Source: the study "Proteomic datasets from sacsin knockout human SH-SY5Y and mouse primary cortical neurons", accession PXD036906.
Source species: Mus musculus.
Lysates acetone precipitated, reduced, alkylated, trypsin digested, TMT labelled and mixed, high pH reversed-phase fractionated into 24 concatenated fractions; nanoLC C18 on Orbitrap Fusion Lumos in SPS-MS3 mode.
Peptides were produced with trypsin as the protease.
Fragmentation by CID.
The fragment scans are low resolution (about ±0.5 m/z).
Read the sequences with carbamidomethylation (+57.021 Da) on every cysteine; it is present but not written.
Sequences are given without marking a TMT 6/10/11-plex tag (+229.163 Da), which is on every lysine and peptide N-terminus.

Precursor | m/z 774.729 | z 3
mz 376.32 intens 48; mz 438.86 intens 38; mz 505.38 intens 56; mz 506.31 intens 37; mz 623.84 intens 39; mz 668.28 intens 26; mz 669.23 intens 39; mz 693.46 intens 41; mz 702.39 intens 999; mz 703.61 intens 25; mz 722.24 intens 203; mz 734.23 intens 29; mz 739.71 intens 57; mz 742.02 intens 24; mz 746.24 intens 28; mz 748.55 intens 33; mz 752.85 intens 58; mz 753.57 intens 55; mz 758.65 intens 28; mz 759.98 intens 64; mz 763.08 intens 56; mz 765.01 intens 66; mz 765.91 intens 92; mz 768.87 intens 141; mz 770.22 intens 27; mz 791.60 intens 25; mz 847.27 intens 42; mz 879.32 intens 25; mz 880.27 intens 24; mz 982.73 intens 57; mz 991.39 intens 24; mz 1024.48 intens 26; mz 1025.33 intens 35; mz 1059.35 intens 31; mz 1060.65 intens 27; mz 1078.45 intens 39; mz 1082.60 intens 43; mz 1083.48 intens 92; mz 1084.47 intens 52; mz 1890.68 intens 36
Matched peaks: 763.08 y6; 438.86 y7^2+ +L; 734.23 b5; 847.27 b6 +L; 623.84 b10^2+; 1890.68 b16; 746.24 y6-NH3; 1059.35 y9-NH3; 879.32 b15-H2O^2+; 768.87 prec-H2O^3+
Putative peptide: ESNSSLTGQLAELESDRTR
Confidence: 90%
Chemical formula: C91[13C]4H161N28[15N]O38; Explained intensity: 16%; Bonds covered: 6 of 18; Protein's organism: Mus musculus; Observed mass: 2321.165 Da; Order taken from the database: E1-S5, T7-L10, A11-E12, E14-D16, R17-R19